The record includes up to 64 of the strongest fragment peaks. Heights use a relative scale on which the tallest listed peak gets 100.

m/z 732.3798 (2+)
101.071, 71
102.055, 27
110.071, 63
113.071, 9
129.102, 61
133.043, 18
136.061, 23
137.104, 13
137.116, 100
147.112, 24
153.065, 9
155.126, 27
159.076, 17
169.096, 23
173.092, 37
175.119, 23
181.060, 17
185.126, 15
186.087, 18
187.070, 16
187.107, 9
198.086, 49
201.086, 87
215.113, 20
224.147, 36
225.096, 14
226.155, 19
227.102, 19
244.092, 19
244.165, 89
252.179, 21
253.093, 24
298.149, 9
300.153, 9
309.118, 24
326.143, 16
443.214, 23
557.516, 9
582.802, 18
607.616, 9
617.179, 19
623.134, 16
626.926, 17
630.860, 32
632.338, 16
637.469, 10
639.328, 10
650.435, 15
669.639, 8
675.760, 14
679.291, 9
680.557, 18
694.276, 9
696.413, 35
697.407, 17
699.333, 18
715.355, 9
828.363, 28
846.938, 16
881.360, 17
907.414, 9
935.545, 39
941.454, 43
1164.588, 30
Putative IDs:
1. AEVSK[+8.0142]LEQQC[+57.0215]QK[+8.0142] (99%)
Formula: C47[13C]12H102N14[15N]4O22S | Calculated mass: 1462.7421 Da | Share of listed intensity explained: 35% | Cleavages seen: 7 of 11 | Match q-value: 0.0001 | Protein: Nuclear mitotic apparatus protein 1 (NUMA1, Q14980) | Organism: Homo sapiens | Neutral mass: 1462.745 Da
What each peak is:
101.071,imm Q
102.055,imm E
133.043,imm C(cam)
137.116,y1-H2O+
155.126,y1+
173.092,a2+
201.086,b2+
300.153,b3+
443.214,y3+
582.802,y9++
632.338,y10++
699.333,y5+
828.363,y6+
941.454,y7+
1164.588,y9+

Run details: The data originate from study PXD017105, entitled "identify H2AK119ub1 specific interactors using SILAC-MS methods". The sample material stems from Homo sapiens. Experimental condition: strain: HEK293T; material: nuclear extract pull-down; extract: mononucleosome pull-down, in-gel digest; bait: H2AK119ub1 mononucleosome and unmodified H2A mononucleosome mixed. Digestion of the proteins employed trypsin. The fragmentation method was HCD, and the measurements were made on Q Exactive.